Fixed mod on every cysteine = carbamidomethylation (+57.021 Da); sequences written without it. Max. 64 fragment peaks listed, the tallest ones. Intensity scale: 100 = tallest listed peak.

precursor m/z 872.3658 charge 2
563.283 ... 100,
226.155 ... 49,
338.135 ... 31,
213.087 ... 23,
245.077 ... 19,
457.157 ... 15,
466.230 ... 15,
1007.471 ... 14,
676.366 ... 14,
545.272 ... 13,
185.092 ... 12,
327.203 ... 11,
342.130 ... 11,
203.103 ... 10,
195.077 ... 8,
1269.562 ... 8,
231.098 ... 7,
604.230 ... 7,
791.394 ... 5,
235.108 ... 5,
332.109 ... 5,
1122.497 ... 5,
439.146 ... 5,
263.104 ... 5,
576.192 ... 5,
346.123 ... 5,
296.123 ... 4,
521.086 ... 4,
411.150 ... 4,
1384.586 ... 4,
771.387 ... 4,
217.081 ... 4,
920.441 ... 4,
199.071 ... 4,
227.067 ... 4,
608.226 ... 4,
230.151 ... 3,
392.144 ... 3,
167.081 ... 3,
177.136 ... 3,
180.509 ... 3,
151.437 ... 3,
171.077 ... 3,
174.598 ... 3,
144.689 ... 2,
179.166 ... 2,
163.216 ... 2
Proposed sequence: ETEDFDSEDLPKTW(diox), probability 0.90
PTMs: dioxidation on W14; Intensity explained: 84%; Bonds covered: 11 of 13; Taxon: Caenorhabditis elegans; Measured neutral mass: 1742.717 Da; Order taken from the database: E1-T2, T13-W14
Assigned peaks: 563.283 is y(4), 226.155 is int(PK), 338.135 is y(2), 213.087 is b(2)-H2O, 245.077 is int(ED), 457.157 is b(4)-H2O, 466.230 is y(3), 1007.471 is y(8), 676.366 is y(5), 545.272 is y(4)-H2O, 327.203 is int(PKT), 342.130 is b(3)-H2O, 203.103 is a(2), 1269.562 is y(10), 231.098 is b(2), 604.230 is b(5)-H2O, 791.394 is y(6), 235.108 is int(DF-CO), 332.109 is int(DSE), 1122.497 is y(9), 263.104 is int(DF), 346.123 is int(TED), 1384.586 is y(11), 217.081 is int(SE), 920.441 is y(7), 199.071 is int(SE-H2O), 227.067 is int(ED-H2O), 230.151 is int(KT), 392.144 is int(EDF)

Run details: Source organism: Caenorhabditis elegans. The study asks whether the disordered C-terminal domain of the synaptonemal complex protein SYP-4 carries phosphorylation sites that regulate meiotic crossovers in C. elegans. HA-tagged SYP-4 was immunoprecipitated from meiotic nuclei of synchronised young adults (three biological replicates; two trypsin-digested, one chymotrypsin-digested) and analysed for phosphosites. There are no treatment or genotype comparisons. Experimental condition: strain: syp-4::ha(ie29); gfp::cosa-1(meIs8); genotype: HA-tagged SYP-4, GFP-tagged COSA-1; material: meiotic nuclei from germline; time: young adult (48 hours after L1); medium: peptone-enriched nematode growth medium with E. coli OP50; treatment: bait: anti-HA antibody (SYP-4::HA); extract: anti-HA immunoprecipitation, in-gel digestion. Enzymatic digestion was performed using chymotrypsin.